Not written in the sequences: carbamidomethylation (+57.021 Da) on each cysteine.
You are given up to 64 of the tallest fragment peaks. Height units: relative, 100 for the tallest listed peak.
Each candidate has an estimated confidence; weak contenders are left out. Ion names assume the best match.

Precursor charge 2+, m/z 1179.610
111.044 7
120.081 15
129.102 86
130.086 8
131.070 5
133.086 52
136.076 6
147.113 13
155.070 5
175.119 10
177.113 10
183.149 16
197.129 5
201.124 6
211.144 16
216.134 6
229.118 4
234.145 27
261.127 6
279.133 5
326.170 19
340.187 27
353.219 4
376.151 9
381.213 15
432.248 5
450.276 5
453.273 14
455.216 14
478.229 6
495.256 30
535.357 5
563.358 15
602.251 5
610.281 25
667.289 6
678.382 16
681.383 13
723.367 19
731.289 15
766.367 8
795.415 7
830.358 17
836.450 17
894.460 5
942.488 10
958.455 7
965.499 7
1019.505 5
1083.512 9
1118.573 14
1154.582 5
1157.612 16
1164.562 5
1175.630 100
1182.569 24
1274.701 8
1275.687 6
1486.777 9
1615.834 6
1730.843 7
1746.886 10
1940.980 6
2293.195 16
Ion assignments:
mz,ion
147.113,y1 +K
234.145,y2 +S
381.213,y3 +F
495.256,y4 +N
610.281,y5 +D
723.367,y6 +L
836.450,y7 +L
965.499,y8 +E
1175.630,y10 +PL
1274.701,y11 +V
129.102,y1-H2O
130.086,y1-NH3
216.134,y2-H2O
478.229,y4-NH3
1157.612,y10-H2O
353.219,b3-NH3
450.276,b4-NH3
563.358,b5-NH3
678.382,b6-NH3
326.170,internal PLD
340.187,internal PLE
453.273,internal PLEL
455.216,internal PLDE
681.383,internal PLELLD
120.081,Imm-F
Suggested sequence: QLKPLDEMEVPLELLDNFSK, 0.90
Modifications: none
Chemical formula: C106H172N24O34S
Intensity explained: 59%
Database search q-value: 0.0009
Measured neutral mass: 2357.205 Da
Order not fixed by the main ion series: Q1-E9, P11-L12

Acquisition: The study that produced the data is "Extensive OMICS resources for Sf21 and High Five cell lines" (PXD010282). The study covers Spodoptera frugiperda and Trichoplusia ni. Sample conditions: strain: Sf21; material: cells; extract: tryptic peptides, high pH reversed-phase prefractionated; method: MaxQuant Andromeda peak list, HCD FTMS. Proteins were cut into peptides with trypsin. Charge deconvolution was applied to those fragments whose charge was readable.